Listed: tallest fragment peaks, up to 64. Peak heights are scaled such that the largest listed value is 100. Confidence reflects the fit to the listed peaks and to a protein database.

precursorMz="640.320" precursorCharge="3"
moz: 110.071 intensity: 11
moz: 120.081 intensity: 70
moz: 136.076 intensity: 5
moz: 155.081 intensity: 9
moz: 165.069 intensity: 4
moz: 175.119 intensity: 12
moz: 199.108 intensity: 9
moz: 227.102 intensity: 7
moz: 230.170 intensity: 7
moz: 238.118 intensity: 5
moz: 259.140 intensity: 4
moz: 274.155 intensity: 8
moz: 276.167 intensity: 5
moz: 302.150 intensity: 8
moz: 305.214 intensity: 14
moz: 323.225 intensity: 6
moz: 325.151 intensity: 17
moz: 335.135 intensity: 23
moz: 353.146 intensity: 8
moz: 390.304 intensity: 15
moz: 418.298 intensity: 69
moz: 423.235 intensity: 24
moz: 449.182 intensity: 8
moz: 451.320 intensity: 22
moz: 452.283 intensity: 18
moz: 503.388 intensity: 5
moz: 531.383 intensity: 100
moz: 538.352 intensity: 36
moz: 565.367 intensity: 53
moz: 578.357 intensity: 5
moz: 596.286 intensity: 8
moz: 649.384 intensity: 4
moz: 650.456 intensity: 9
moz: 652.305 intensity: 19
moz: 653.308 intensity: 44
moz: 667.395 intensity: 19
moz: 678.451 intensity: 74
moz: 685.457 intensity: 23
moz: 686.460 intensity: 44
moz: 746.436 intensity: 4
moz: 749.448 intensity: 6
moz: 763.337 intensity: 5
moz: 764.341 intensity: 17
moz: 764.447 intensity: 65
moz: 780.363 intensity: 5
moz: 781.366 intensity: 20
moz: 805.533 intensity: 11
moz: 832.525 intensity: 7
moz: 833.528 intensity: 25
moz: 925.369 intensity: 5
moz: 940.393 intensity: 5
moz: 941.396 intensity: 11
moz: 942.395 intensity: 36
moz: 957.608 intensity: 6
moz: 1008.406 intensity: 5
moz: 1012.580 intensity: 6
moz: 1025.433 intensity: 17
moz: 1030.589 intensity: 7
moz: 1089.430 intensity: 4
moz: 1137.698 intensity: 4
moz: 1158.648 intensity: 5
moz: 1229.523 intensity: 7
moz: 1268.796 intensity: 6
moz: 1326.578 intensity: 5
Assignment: [+304.2071]-IIPGFM[+15.9949]C[+57.0215]QGGDFTR
Match probability: 0.99
Mods: a TMTpro tag on the N-terminus, oxidation on M6 and carbamidomethylation on C7 | Explained intensity: 35% | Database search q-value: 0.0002 | Measured neutral mass: 1917.938 Da
Annotation:
mz,ion
175.12,y1 +R
276.17,y2 +T
423.24,y3 +F
652.31,y6 +GGD
780.36,y7 +Q
940.39,y8 +C[+57.0215]
418.30,b1 +[+304.2071]-I
531.38,b2 +I
685.46,b4 +PG
832.53,b5 +F
259.14,y2-NH3
763.34,y7-NH3
390.30,a1
503.39,a2
302.15,int(PGF)
449.18,int(PGFM[+15.9949])
120.08,imm F
305.21,whole tag

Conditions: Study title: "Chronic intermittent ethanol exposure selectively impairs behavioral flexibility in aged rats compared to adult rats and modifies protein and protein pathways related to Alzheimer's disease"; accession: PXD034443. Organism(s): Rattus norvegicus. The protease used was trypsin. Spectrometer: Q Exactive HF.